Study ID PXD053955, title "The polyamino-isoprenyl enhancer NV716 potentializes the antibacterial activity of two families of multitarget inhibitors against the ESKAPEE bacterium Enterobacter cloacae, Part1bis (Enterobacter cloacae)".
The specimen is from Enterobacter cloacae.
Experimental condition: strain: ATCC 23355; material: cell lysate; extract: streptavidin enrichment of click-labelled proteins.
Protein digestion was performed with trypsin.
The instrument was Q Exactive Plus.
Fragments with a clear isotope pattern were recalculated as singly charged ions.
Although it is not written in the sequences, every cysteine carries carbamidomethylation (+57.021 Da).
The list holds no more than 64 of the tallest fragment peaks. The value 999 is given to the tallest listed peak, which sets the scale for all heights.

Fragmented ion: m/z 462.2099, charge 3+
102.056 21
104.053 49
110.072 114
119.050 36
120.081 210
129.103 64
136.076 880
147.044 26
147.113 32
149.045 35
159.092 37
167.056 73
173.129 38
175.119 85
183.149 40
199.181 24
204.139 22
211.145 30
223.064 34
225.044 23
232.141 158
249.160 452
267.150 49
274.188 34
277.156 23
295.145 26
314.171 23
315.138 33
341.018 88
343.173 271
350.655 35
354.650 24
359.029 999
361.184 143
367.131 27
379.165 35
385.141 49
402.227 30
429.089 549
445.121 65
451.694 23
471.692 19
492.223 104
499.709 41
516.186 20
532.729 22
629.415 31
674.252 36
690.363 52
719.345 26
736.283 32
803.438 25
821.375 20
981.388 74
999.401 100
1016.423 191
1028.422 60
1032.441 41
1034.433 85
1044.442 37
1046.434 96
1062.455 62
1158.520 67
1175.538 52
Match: YIGSYTALMEGR plus an aluminium ion in place of three protons (+23.958 Da), site not determined (prob. 75%)
Precursor neutral mass: 1383.608 Da
Marked peaks:
m/z 136.076: immonium Y
m/z 249.160: a2
m/z 232.141: y2
m/z 175.119: y1
m/z 1034.433: y9-17
m/z 104.053: immonium M
m/z 385.141: y3
m/z 350.655: y6(2+)
m/z 315.138: y5(2+)
m/z 367.131: y3-18
m/z 277.156: b2
m/z 516.186: y4